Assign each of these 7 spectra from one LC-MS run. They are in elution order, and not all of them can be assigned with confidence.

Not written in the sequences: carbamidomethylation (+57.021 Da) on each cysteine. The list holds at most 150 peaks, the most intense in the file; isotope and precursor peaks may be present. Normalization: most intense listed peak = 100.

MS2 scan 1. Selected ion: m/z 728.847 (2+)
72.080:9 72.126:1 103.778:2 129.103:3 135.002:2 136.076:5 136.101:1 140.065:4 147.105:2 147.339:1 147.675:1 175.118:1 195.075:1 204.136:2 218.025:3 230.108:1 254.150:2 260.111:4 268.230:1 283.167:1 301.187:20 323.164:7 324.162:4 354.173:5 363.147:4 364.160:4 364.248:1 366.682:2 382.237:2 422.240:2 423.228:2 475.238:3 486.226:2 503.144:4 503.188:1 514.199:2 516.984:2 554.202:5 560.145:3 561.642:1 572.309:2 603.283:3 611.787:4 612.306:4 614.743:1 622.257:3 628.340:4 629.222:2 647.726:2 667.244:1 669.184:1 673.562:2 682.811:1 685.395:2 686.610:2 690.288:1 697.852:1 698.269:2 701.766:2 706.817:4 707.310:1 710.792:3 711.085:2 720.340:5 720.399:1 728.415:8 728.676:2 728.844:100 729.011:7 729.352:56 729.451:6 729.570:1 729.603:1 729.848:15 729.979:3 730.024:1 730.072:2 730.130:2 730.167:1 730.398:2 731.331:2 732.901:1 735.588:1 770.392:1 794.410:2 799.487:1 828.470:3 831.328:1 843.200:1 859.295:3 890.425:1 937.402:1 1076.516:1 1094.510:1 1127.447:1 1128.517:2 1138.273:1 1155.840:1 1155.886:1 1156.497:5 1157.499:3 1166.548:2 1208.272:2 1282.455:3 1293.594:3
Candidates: no confident match
Observed mass: 1455.679 Da

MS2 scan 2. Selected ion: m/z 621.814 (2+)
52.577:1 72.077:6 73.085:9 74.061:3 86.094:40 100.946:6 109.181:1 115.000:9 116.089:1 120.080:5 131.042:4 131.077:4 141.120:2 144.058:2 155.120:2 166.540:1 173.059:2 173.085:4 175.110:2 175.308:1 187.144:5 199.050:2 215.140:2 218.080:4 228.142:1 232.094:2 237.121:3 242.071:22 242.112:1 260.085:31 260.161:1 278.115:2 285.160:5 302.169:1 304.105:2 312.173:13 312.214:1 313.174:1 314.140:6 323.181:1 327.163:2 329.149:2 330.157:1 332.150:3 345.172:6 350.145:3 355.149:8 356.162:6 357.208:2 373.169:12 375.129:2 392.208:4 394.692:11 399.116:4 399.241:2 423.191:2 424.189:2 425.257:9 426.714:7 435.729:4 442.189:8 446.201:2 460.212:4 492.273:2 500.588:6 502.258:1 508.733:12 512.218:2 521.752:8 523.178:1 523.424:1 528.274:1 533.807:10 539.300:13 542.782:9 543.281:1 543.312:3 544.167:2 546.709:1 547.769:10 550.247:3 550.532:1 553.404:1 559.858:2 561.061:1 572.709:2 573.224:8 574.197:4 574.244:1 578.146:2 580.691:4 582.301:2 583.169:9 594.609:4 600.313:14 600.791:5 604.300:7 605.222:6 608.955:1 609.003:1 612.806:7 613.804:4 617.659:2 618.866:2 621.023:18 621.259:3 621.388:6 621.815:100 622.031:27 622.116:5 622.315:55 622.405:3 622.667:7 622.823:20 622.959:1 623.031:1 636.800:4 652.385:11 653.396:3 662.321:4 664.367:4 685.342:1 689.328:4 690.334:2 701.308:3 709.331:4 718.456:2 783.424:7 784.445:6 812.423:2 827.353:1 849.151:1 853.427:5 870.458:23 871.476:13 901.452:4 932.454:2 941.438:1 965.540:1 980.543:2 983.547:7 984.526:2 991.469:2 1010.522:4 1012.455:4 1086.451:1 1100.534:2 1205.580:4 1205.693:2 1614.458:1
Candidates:
  [Carbamyl]-DTLSMLNIHR - probable, 90%
Modified residues: carbamylation on the N-terminus
Calculated monoisotopic mass: 1241.6187 Da
Observed mass: 1241.613 Da
Assignments:
  74.06 immonium T
  86.09 immonium L/I
  131.04 a1+
  232.09 a2+
  260.09 b2+
  302.17 int. TLS
  312.17 y2+
  313.17 y2+ isotope
  345.17 a3+
  373.17 b3+
  425.26 y3+
  435.73 y7++
  442.19 b4-H2O+
  446.20 int. SMLN
  492.27 y8++
  539.30 y4+
  573.22 b5-H2O+
  612.81 parent-H2O++
  621.82 parent++
  622.32 parent++ isotope
  652.39 y5+
  783.42 y6+
  853.43 y7-NH3+
  870.46 y7+
  965.54 y8-H2O+
  983.55 y8+

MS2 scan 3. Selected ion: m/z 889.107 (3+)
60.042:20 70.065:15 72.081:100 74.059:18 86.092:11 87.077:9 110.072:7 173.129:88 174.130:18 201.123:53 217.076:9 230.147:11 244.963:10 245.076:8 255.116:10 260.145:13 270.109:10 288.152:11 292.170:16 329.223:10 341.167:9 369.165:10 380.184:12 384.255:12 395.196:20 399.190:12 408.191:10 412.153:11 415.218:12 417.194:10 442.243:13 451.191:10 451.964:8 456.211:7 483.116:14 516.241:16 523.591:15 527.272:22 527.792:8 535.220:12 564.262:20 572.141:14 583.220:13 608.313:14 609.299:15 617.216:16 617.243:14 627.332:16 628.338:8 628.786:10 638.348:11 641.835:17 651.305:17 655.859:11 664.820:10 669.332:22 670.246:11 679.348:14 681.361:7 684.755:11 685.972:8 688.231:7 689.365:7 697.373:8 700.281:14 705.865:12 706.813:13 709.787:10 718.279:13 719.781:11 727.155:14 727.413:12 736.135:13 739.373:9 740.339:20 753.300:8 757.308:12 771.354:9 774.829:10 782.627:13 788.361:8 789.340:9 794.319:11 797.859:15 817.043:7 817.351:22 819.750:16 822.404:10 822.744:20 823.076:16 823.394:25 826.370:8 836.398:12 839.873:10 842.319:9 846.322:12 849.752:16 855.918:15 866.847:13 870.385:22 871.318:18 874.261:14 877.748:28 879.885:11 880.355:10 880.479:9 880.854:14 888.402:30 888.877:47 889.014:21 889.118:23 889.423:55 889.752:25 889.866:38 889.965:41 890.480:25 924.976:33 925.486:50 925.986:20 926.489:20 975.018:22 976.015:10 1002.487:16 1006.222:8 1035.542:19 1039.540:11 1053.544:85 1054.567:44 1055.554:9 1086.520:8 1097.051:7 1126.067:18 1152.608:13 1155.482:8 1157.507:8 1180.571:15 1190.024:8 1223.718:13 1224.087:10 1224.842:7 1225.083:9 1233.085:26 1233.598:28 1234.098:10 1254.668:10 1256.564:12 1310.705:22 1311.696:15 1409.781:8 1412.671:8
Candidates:
  TVSEGDEVAPGDVVGTVPETVTIEHK - probable, 90%
Modified residues: none
Calculated monoisotopic mass: 2664.3130 Da
Observed mass: 2664.299 Da
Assignments:
  70.07 immonium P
  72.08 immonium V
  74.06 y1++
  110.07 immonium H
  173.13 a2+
  174.13 a2+ isotope
  201.12 b2+
  288.15 b3+
  395.20 y3-H2O+
  399.19 b4-H2O+
  417.19 b4+
  456.21 b5-H2O+
  527.27 y9++
  627.33 y11++
  700.28 b7-H2O+
  718.28 b7+
  817.35 b8+
  870.39 b9-H2O+
  924.98 y18++
  925.49 y18++ isotope
  925.99 y18++ 2nd isotope
  926.49 y18++ 3rd isotope
  1035.54 y9-H2O+
  1053.54 y9+
  1152.61 y10+
  1180.57 y23-H2O++
  1224.09 y24-H2O++
  1233.09 y24++
  1256.56 b13+
  1310.71 y12+

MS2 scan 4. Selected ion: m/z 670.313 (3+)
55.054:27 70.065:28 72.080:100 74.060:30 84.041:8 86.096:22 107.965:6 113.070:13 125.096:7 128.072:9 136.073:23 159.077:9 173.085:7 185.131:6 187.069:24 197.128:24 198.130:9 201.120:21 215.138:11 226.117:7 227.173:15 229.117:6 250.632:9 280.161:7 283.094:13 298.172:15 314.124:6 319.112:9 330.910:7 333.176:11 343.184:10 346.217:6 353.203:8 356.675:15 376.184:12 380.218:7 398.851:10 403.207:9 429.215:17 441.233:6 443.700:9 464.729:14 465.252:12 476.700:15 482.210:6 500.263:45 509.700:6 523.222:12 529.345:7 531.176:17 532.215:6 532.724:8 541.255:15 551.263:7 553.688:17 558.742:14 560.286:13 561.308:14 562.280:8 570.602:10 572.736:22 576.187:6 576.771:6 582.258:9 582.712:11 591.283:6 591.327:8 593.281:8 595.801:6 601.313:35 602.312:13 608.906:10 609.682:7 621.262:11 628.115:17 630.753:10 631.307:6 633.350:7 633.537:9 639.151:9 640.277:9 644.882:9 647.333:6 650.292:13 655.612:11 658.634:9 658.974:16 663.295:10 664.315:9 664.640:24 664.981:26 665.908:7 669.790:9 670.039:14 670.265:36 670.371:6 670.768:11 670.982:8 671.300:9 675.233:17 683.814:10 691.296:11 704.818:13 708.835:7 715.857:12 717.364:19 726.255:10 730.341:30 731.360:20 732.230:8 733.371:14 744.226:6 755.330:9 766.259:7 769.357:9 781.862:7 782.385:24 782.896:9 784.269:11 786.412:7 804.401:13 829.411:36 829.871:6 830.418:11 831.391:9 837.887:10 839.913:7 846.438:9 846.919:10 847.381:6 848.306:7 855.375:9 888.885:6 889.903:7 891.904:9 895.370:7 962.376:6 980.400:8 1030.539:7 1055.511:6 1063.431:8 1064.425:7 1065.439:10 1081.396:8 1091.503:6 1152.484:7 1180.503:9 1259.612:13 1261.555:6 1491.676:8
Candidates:
  EGMEESVPVTVVETPPMR, carrying a sodium ion in place of a proton (+21.982 Da) at an undetermined site - uncertain, 40%
  something unlisted - uncertain, 60%
Observed mass: 2007.917 Da
Assignments:
  70.07 immonium P
  72.08 immonium V
  74.06 immonium T
  159.08 a2+
  187.07 b2+
  250.63 y4++
  280.16 int. PVT-H2O
  298.17 int. PVT
  356.68 y6-H2O++
  403.21 y3+
  500.26 y4+
  601.31 y5+
  602.31 y5+ isotope
  664.32 parent-H2O+++
  664.64 parent-NH3+++
  664.98 parent-NH3+++ isotope
  730.34 y6+
  766.26 b7-H2O+
  784.27 b7+
  829.41 y7+
  830.42 y7+ isotope
  837.89 y15-NH3++
  962.38 b9-H2O+
  980.40 b9+
  1063.43 b10-H2O+
  1180.50 b11+
  1261.56 b12-H2O+
  1491.68 b14-H2O+

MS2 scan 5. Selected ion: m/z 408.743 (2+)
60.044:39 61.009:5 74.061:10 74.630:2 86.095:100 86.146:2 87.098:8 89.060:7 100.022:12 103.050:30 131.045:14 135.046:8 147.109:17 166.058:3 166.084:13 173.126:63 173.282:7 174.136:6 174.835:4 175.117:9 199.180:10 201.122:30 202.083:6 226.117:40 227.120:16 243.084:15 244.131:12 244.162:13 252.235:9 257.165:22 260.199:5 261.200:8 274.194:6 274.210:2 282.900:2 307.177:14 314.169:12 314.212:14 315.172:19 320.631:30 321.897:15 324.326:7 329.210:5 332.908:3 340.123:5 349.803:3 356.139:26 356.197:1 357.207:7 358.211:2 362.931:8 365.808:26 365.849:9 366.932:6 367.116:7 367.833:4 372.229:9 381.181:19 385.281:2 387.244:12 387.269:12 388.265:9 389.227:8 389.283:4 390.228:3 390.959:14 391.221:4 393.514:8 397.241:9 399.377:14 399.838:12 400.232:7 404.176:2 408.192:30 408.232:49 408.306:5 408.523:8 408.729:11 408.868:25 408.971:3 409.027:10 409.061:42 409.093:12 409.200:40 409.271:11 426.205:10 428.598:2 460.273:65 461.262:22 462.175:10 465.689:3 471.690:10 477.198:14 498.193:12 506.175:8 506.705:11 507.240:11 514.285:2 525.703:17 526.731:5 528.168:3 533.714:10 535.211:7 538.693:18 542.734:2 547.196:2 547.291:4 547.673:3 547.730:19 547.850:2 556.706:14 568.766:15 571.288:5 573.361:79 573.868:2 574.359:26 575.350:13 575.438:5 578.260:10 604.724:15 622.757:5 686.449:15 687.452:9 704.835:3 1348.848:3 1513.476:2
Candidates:
  [Carbamyl]-SLIAELK - probable, 85%
  something unlisted - outside chance, 15%
Modified residues: carbamylation on the N-terminus
Calculated monoisotopic mass: 815.4753 Da
Observed mass: 815.471 Da
Assignments:
  60.04 immonium S
  86.10 immonium L/I
  87.10 immonium L/I isotope
  103.05 a1+
  131.05 b1+
  226.12 b2-H2O+
  227.12 b2-H2O+ isotope
  244.13 b2+
  260.20 y2+
  357.21 b3+
  358.21 b3+ isotope
  400.23 parent-NH3++
  460.27 y4+
  573.36 y5+
  574.36 y5+ isotope
  686.45 y6+
  687.45 y6+ isotope

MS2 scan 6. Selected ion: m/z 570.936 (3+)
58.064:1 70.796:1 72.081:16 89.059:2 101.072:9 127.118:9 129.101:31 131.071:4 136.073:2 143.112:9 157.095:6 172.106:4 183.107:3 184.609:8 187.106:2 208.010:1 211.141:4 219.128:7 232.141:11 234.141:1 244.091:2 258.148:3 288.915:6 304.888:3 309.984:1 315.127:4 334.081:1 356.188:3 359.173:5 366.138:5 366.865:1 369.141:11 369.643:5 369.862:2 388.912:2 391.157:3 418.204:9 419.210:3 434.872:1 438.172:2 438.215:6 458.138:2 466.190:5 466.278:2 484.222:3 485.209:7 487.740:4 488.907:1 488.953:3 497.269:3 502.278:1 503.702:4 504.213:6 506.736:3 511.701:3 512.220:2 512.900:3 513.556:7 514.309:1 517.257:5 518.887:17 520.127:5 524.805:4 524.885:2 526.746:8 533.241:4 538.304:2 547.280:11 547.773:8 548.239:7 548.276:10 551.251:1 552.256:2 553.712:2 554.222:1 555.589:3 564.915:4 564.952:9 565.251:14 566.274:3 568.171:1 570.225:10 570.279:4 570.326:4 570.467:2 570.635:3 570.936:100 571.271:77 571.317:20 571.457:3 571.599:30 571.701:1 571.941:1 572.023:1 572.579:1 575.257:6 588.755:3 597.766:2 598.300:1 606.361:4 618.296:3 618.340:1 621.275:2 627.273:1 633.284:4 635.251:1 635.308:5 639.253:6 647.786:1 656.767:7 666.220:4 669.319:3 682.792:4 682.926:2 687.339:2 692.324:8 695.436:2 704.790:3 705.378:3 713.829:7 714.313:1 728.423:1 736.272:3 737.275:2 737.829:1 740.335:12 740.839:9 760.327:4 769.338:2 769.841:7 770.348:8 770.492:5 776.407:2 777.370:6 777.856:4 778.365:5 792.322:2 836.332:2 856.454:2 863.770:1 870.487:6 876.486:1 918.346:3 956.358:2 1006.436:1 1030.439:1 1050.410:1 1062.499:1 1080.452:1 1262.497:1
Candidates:
  GVQDALDVVASTVADGR with a calcium ion in place of two protons (+37.947 Da) (unlocalised) - outside chance, 30%
  something unlisted - favoured, 70%
Observed mass: 1709.786 Da
Assignments:
  72.08 immonium V
  101.07 immonium Q
  129.10 a2+
  157.10 b2+
  232.14 y2+
  244.09 int. ADG
  418.20 y4+
  419.21 y4+ isotope
  570.94 parent+++
  571.27 parent+++ isotope
  687.34 y7-H2O+
  713.83 y14++
  769.34 y15-NH3++
  777.86 y15++
  778.37 y15++ isotope

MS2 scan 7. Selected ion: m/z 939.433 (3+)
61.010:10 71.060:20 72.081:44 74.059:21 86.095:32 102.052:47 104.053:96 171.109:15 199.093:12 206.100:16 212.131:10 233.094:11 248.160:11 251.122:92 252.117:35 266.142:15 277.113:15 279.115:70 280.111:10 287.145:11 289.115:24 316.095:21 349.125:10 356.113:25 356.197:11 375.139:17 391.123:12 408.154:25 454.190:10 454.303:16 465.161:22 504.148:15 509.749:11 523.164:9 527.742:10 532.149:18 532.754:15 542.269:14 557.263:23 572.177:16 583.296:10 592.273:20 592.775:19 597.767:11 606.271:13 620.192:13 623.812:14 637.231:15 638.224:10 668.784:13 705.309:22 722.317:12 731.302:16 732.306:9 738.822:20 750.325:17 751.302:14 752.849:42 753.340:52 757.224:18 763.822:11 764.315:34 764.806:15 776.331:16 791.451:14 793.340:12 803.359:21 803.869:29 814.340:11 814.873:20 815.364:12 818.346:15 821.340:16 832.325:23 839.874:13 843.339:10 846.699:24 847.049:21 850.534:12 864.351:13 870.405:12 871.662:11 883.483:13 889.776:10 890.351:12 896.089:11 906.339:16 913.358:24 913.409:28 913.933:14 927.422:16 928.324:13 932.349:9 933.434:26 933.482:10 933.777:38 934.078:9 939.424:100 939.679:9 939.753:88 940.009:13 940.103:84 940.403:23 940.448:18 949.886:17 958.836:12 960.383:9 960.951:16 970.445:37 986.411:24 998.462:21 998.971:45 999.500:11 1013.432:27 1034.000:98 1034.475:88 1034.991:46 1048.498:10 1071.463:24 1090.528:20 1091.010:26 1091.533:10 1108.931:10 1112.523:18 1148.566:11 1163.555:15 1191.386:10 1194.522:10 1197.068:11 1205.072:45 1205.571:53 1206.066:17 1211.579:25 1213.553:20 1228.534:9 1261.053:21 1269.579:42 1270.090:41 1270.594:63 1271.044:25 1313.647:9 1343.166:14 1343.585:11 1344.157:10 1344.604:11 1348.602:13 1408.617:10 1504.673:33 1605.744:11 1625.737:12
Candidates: not identified
Observed mass: 2815.277 Da

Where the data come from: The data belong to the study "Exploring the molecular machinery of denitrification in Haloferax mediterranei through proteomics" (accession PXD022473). The sample was sourced from Haloferax mediterranei ATCC 33500. Digestion of the proteins employed trypsin. The data were collected using CID fragmentation.